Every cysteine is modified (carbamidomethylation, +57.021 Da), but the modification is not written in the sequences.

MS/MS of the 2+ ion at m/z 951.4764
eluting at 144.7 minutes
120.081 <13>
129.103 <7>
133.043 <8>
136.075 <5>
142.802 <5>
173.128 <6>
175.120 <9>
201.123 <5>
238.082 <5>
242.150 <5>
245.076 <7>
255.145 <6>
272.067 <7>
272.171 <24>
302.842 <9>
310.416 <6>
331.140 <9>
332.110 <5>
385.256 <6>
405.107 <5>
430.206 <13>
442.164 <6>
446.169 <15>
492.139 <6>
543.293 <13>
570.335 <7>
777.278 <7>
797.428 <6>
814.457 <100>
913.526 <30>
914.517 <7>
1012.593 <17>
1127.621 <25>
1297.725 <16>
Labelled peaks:
175.120: y1
272.171: y2
385.256: y3
570.335: y5
814.457: y7
913.526: y8
1012.593: y9
1127.621: y10
1297.725: y12
201.123: b2
255.145: y2-NH3
797.428: y7-NH3
173.128: a2
242.150: int(QI)
245.076: int(DE)
331.140: int(CGL)
332.110: int(SDE)
405.107: int(DEC)
430.206: int(PFGQ)
446.169: int(CGLD)
492.139: int(SDEC)
543.293: int(PFGQI)
120.081: F immonium
133.043: C(cam) immonium
Match: LSDECGLDVVPFGQIPR
Estimated probability: 0.99
Lower-ranked matches: none close
Elemental formula: C83H132N22O27S
Theoretical neutral mass: 1900.9353 Da
Mass error: +1.5 ppm
Measured neutral mass: 1900.938 Da
Order not fixed by the main ion series: L1-S2, D3-C5, G6-L7, P11-F12, G13-Q14

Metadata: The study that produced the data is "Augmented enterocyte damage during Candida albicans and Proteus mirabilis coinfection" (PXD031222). The study covers Candida albicans and Proteus mirabilis HI4320. Recorded for this sample: strain: HI4320; medium: KBM cell culture medium; treatment: none (unconditioned medium); time: 5 h. Digestion protease: trypsin. Acquisition was done on Q Exactive HF.